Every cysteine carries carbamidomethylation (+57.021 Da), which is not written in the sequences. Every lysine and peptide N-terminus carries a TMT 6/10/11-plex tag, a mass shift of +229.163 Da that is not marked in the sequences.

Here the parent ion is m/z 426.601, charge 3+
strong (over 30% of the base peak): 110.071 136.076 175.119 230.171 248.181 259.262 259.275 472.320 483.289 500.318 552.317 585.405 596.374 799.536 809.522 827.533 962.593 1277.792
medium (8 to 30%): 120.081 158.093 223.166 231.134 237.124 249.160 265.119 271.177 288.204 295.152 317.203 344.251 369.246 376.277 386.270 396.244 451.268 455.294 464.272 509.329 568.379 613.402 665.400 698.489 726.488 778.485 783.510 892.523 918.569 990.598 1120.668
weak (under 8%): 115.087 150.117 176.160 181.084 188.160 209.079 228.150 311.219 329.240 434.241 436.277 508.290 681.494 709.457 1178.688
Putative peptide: RNLLTYLR
How sure: 99%
Competing matches: none found
Elemental formula: C55[13C]4H101N16[15N]O14; Matched intensity: 59%; Bonds covered: 7 of 7; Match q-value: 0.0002; Measured neutral mass: 1276.781 Da; Residues whose order the peaks leave open: none
Annotated peaks: 136.076 = immonium Y; 158.093 = y1-NH3; 175.119 = y1; 230.171 = cleaved tag; 237.124 = internal TY-CO; 265.119 = internal TY; 271.177 = y2-NH3; 288.204 = y2; 386.270 = b1; 434.241 = y3-NH3; 451.268 = y3; 472.320 = a2; 483.289 = b2-NH3; 500.318 = b2; 552.317 = y4; 585.405 = a3; 596.374 = b3-NH3; 613.402 = b3; 665.400 = y5; 698.489 = a4; 709.457 = b4-NH3; 726.488 = b4; 778.485 = y6; 799.536 = a5; 809.522 = b5-H2O; 827.533 = b5; 892.523 = y7; 990.598 = b6; 1277.792 = prec

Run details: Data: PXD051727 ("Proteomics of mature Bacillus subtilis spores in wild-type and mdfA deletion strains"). Organism(s): Bacillus subtilis PY79. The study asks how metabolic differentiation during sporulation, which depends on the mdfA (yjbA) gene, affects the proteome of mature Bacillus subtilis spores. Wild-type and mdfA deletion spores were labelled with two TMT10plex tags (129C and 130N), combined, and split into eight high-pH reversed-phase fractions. Experimental condition: strain: PY79; material: mature spores; extract: high pH reversed-phase peptide fraction; fraction: 8. Digestion was done with trypsin. Run on Orbitrap Fusion.